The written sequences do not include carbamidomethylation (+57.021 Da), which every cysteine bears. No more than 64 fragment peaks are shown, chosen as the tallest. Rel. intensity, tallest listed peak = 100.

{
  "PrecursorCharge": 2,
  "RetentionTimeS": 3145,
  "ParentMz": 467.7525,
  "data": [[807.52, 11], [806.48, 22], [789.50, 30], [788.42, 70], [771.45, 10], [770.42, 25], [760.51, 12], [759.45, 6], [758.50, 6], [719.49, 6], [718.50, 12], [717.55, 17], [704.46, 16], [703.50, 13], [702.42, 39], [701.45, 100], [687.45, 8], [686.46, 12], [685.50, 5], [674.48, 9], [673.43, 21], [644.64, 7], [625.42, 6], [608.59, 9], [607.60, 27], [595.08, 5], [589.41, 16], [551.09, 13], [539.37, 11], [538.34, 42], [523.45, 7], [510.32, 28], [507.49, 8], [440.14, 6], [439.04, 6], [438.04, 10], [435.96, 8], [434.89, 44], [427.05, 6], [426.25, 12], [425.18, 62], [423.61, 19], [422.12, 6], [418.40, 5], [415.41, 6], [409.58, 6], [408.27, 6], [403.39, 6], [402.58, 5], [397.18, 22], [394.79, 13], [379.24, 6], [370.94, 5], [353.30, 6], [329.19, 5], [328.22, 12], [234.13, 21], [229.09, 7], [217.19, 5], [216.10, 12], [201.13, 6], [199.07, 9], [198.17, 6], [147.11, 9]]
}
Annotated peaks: y1 147.11; y2 234.13; y3 397.18; y4 510.32; b3 328.22; b4 425.18; b5 538.34; b6 701.45; b7 788.42; y3-H2O 379.24; y5-H2O 589.41; b4-NH3 408.27; b7-H2O 770.42; a6 673.43; b4 M+1 426.25; b5 M+1 539.37; b6 M+1 702.42; b7-H2O M+1 771.45; b7 M+1 789.50
Candidates:
1. NVNPLYSK (confidence 95%)
Mods: none; Cleavages seen: 5 of 7; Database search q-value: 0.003; Precursor neutral mass: 933.490 Da

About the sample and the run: Proteins were subjected to digestion with trypsin. The spectra come from LTQ Orbitrap Velos, and fragmentation was by CID. Fragment tolerance: 0.5 m/z.